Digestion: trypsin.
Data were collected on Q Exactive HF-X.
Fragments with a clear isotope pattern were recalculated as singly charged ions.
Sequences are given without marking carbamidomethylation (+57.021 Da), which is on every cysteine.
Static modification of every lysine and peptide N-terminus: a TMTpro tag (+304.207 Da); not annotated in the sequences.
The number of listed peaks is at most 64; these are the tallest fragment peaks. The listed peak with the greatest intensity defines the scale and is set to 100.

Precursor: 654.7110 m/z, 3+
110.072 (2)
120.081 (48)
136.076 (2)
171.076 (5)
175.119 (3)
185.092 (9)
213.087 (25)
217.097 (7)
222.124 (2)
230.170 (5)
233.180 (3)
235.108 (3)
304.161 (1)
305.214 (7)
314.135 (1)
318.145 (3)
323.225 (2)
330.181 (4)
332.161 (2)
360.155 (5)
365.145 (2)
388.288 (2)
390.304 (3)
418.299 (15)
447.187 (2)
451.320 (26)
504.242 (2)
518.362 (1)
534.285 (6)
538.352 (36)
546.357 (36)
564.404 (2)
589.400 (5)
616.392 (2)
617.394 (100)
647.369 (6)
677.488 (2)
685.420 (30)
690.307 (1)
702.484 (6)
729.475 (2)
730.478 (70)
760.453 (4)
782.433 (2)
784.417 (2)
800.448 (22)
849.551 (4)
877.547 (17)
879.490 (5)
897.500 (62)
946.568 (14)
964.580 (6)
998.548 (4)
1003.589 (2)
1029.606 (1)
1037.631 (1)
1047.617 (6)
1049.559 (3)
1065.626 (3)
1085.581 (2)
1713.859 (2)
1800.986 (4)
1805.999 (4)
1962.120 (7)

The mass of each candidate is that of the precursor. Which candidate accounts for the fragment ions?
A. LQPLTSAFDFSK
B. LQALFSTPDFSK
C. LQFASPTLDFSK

B. Looking at matched b and y ions, we get 6 for A, 14 for B and 6 for C.

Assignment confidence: high, 99%
Peak labels: 120.081 (Imm-F), 185.092 (int PD-CO), 213.087 (int PD), 217.097 (int FS-H2O), 235.108 (int FS), 305.214 (tag ion), 314.135 (int TPD), 360.155 (int PDF), 390.304 (a1), 418.299 (b1), 447.187 (int PDFS), 451.320 (y1), 518.362 (a2), 534.285 (y7-H2O++), 538.352 (y2), 546.357 (b2), 589.400 (a3), 617.394 (b3), 685.420 (y3), 702.484 (a4), 730.478 (b4), 782.433 (y4-H2O), 800.448 (y4), 849.551 (a5), 877.547 (b5), 879.490 (y5-H2O), 897.500 (y5), 946.568 (b6-H2O), 964.580 (b6), 998.548 (y6), 1037.631 (a7), 1047.617 (b7-H2O), 1065.626 (b7), 1085.581 (y7), 1962.120 (precursor)